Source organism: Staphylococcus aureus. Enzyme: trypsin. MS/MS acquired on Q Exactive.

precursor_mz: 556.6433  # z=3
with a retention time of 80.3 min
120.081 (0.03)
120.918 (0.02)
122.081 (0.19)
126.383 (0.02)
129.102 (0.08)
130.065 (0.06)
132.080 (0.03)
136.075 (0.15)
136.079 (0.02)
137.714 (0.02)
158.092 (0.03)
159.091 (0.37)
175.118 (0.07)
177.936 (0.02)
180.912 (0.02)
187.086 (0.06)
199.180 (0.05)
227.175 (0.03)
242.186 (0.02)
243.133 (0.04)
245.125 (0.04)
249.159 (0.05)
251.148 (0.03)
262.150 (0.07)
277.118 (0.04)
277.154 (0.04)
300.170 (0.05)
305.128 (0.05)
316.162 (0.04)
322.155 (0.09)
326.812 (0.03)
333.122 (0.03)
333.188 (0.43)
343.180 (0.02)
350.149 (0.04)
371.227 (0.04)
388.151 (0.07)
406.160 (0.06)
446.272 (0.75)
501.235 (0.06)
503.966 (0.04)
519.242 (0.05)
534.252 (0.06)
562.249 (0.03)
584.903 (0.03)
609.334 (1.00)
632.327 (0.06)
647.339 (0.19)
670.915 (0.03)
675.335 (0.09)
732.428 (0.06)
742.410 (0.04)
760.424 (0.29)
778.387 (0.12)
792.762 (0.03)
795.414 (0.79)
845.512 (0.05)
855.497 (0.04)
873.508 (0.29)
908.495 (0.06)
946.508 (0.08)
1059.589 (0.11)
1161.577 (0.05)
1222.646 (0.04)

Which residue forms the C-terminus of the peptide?
Arginine (R).

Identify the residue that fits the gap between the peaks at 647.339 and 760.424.
A difference of 113.085 is observed; it matches leucine or isoleucine (L/I), residue mass 113.084.

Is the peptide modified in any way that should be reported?
No, there is none to report.

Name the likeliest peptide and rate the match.
1. IKEFELLWYLASR	99%

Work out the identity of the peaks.
175.118 is y1, 262.150 is y2, 333.188 is y3, 446.272 is y4, 609.334 is y5, 795.414 is y6, 908.495 is y7, 242.186 is b2, 371.227 is b3, 647.339 is b5, 760.424 is b6, 873.508 is b7, 1059.589 is b8, 1222.646 is b9, 158.092 is y1-NH3, 245.125 is y2-NH3, 316.162 is y3-NH3, 778.387 is y6-NH3, 742.410 is b6-H2O, 855.497 is b7-H2O, 732.428 is a6, 845.512 is a7, 199.180 is int. LL-CO, 227.175 is int. LL, 243.133 is int. EL, 249.159 is int. YL-CO, 277.118 is int. EF, 277.154 is int. YL, 300.170 is int. LW, 322.155 is int. WY-CO, 350.149 is int. WY, 388.151 is int. EFE-H2O, 406.160 is int. EFE, 519.242 is int. EFEL, 534.252 is int. KEFE, 120.081 is F immonium, 136.075 is Y immonium, 159.091 is W immonium